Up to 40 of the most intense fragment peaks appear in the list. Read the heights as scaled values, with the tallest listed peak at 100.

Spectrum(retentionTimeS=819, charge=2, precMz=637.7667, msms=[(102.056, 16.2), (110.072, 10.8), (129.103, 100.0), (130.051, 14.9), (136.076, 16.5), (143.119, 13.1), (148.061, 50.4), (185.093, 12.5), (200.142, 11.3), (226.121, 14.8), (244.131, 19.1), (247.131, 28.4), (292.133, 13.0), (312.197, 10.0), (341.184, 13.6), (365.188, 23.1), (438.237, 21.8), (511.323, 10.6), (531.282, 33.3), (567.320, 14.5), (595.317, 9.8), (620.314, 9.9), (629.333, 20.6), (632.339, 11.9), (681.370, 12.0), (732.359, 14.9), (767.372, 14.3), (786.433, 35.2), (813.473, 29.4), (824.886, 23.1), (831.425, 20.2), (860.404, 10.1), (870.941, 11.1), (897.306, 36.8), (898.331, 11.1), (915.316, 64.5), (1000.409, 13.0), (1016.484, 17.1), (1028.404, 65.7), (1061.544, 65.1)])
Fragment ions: 148.06 is y1 +E | 247.13 is y2 +V | 915.32 is b8 | 1028.40 is b9 +I | 130.05 is y1-18 | 897.31 is b8-18 | 102.06 is a1 | 1000.41 is a9 | 110.07 is immonium H
Likeliest peptide: EMSEHGEDIVE
P(correct): 0.90
Chemical formula: C51H79N13O23S; Calculated monoisotopic mass: 1273.5132 Da; Error: +4.4 ppm; Explained intensity: 32%; Bond coverage: 3 of 10; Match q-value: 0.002; Source protein: Small, acid-soluble spore proteins, alpha/beta type (DEACI_2341, A0A8S0WP44); Location: 63-73; Protein's organism: Acididesulfobacillus acetoxydans; Order not shown by the fragments: E1-D8

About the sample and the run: Organism(s): Acididesulfobacillus acetoxydans. Sample conditions: strain: DSM 29876; material: cells; medium: anoxic basal medium with glycerol and yeast extract; time: mid-exponential phase; treatment: nitrate as electron acceptor (20 mM nitrate). The protein sample was treated with trypsin for digestion. These are HCD spectra acquired on Orbitrap Exploris 480.